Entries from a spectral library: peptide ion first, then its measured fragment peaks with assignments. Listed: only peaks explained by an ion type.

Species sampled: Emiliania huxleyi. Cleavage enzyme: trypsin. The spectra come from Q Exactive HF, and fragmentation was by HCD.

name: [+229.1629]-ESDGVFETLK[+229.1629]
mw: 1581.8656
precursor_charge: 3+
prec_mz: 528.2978
- 102.055[7.2] "immonium E"
- 120.081[81.6] "immonium F"
- 230.170[100.0] "cleaved tag"
- 359.213[6.6] "b1"
- 359.249[3.5] "y1-NH3"
- 376.276[78.6] "y1"
- 489.360[18.9] "y2"
- 561.272[14.4] "b3"
- 590.407[9.3] "y3"
- 618.293[26.4] "b4"
- 689.367[10.9] "a5"
- 717.361[12.7] "b5"
Chance of being right: 0.99

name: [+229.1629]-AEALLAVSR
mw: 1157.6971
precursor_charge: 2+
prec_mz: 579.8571
- 112.087[6.5] "immonium R-NH3"
- 157.109[3.8] "y1-H2O"
- 157.134[3.6] "int. AL-CO"
- 158.093[20.8] "y1-NH3"
- 175.119[54.2] "y1"
- 185.129[5.7] "int. AL"
- 187.108[3.2] "int. VS"
- 201.087[3.2] "int. EA"
- 230.171[100.0] "cleaved tag"
- 245.125[13.2] "y2-NH3"
- 262.151[7.1] "y2"
- 273.213[10.8] "a1"
- 298.213[3.3] "int. ALL"
- 301.207[16.4] "b1"
- 402.256[5.0] "a2"
- 430.250[16.4] "b2"
- 432.257[3.9] "y4"
- 473.293[4.0] "a3"
- 501.287[25.4] "b3"
- 570.851[4.0] "precursor-H2O 2+"
- 586.377[4.1] "a4"
- 614.372[42.8] "b4"
- 658.427[4.6] "y6"
- 727.456[21.8] "b5"
- 729.463[9.4] "y7"
- 798.493[14.2] "b6"
- 858.504[5.5] "y8"
Chance of being right: 0.99